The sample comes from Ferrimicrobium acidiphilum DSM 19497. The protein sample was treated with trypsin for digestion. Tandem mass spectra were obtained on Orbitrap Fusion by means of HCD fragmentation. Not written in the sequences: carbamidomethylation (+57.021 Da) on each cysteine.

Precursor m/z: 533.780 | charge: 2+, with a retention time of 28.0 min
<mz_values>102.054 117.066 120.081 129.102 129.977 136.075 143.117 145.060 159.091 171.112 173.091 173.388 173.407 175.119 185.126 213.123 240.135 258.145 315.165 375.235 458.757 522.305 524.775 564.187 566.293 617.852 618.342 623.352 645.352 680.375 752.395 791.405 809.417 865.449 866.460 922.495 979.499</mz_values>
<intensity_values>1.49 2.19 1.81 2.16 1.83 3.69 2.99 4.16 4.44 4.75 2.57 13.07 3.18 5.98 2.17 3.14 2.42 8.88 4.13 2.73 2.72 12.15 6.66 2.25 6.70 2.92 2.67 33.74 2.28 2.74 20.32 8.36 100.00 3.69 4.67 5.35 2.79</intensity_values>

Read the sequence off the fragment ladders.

Converting the precursor at m/z 533.780 (2+) to neutral mass gives 1065.545 Da.

y series | from C-terminus | start H2O + H+ (19.018):
y1 175.119: +156.101 = R
y3 375.235: +200.116 = tentatively L/I + S, or T + V, order unknown
y4 522.305: +147.070 = F
y5 623.352: +101.047 = T
y6 752.395: +129.043 = E
y7 809.417: +57.022 = G
y8 922.495: +113.078 = L/I
Interval from the last y ion to the full peptide (MH+): 144.06 = tentatively G + S, order unknown

Series: b; read from: N-terminus; start: a proton (1.007):
b2 145.060: +144.053 = tentatively G + S, order unknown
b3 258.145: +113.085 = L/I
b4 315.165: +57.020 = G

So far the sequence reads <144.053>LGETF<200.116>R, with masses in place of the unread parts. Any L could be I.

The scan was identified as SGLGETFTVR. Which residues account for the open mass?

- SG: calculated 144.053, observed 144.053
- TV: calculated 200.116, observed 200.116
Calculated mass 1065.545 Da; observed 1065.545 Da.

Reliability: 99%
Ions assigned:
ion	m/z
y7	809.42
y5	623.35
y6	752.40
y4	522.31
b3	258.15
y7-H2O	791.41
parent-H2O++	524.78
y1	175.12
y8	922.50
internal GL	171.11
b2	145.06
b4	315.17
internal GL-CO	143.12
y3	375.24
b3-H2O	240.14
a2	117.07
immonium F	120.08
immonium E	102.05